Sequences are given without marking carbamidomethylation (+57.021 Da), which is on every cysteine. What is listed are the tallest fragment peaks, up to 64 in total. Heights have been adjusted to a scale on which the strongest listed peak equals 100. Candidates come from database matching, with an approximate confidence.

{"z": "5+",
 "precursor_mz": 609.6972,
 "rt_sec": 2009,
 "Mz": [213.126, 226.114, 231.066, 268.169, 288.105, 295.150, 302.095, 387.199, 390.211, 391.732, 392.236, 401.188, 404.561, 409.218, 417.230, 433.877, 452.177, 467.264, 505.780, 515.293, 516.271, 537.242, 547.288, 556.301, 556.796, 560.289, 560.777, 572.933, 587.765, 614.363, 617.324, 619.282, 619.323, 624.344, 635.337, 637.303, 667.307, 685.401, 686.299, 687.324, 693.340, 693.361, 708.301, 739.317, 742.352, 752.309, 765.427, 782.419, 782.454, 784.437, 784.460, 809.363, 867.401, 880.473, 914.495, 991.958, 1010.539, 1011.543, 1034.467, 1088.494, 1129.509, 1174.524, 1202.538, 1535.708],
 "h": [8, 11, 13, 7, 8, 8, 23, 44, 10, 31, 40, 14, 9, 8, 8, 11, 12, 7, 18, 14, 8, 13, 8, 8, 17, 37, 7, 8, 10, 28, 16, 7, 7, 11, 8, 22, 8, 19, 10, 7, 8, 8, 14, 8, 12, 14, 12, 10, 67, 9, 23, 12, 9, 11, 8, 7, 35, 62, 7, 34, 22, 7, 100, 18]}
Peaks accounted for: 231.066 -> b2, 302.095 -> b3, 387.199 -> y3, 391.732 -> y7++, 401.188 -> int PAMT, 452.177 -> b5-H2O, 505.780 -> y9++, 515.293 -> y4, 547.288 -> y10-H2O++, 556.301 -> y10++, 614.363 -> y5, 685.401 -> y6, 686.299 -> b14-H2O++, 693.361 -> y19+++, 752.309 -> b15++, 765.427 -> y7-NH3, 782.454 -> y7, 1010.539 -> y9
Shortlist:
- DDAPAMTAGHHIGDNIYGPTPMPAVKPDR 0.90
Calculated mass: 3043.4280 Da
Precursor mass error: +7.1 ppm
Cleavages seen: 11 of 28
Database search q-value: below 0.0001
Protein match: Beta-lactamase, type II (CCNA_02223, A0A0H3C8I8)
Taxon: Caulobacter vibrioides

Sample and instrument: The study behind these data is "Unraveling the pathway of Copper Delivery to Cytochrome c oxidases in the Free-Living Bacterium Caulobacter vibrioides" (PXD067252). The origin of the sample is Caulobacter vibrioides NA1000. Enzymatic digestion was performed using trypsin. Analysis was carried out on timsTOF Pro.